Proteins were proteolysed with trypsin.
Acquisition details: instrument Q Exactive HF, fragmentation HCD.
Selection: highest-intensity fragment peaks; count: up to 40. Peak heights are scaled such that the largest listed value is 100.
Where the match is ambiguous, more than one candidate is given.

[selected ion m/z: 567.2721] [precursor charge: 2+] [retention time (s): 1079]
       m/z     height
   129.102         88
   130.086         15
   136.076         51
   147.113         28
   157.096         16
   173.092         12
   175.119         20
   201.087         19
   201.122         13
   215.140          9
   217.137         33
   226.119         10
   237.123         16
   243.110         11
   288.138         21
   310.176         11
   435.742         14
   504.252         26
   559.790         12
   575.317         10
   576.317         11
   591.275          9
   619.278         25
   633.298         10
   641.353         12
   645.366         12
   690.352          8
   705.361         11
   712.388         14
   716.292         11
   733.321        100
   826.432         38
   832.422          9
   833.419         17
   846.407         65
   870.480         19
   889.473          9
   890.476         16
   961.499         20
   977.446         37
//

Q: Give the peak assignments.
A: y1 +R = 175.119 | y4 +NQS = 504.252 | y5 +D = 619.278 | y6 +N = 733.321 | y7 +L = 846.407 | y8 +M = 977.446 | b2 +GV = 157.096 | b3 +M = 288.138 | y6-17 = 716.292 | a2 = 129.102 | NQ internal = 243.110

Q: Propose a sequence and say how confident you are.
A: GVMLNDNQSR
Confidence: 99%

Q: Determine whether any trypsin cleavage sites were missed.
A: No.

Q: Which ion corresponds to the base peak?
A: The peak at m/z 733.321 belongs to y6, i.e. the last 6 residues (NDNQSR), charge 1+.